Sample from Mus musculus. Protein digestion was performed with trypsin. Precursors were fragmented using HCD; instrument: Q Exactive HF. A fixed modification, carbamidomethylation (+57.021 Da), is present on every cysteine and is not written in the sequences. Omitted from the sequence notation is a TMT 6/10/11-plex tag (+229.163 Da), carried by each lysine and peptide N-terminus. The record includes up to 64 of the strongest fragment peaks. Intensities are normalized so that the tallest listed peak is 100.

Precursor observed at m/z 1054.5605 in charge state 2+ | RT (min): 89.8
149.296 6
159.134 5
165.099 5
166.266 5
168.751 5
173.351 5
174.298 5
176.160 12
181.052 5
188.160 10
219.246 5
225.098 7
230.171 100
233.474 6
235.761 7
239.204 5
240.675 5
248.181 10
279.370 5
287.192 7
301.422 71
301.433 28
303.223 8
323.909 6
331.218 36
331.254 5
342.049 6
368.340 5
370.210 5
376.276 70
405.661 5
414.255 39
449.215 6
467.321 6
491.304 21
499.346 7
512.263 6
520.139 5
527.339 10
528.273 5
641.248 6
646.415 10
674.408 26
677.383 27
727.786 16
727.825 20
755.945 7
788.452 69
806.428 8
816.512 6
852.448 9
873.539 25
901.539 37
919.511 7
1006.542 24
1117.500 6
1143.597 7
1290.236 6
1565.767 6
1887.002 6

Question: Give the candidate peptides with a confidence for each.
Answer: TM[Oxidation]LFNIHSLEWDK
Reliability: good, 90%

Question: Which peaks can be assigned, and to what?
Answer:
* 230.171 = whole tag
* 303.223 = a1
* 331.218 = b1
* 376.276 = y1
* 414.255 = b2-CH4SO
* 491.304 = y2
* 512.263 = int FNIH
* 527.339 = b3-CH4SO
* 674.408 = b4-CH4SO
* 677.383 = y3
* 788.452 = b5-CH4SO
* 806.428 = y4
* 852.448 = b5
* 901.539 = b6-CH4SO
* 919.511 = y5
* 1006.542 = y6
* 1143.597 = y7

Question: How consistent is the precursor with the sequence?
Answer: Computed m/z 1054.5662, giving -5.4 ppm error.

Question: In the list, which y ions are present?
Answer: y1, y2, y3, y4, y5, y6 and y7.

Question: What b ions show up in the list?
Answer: b1 and b5.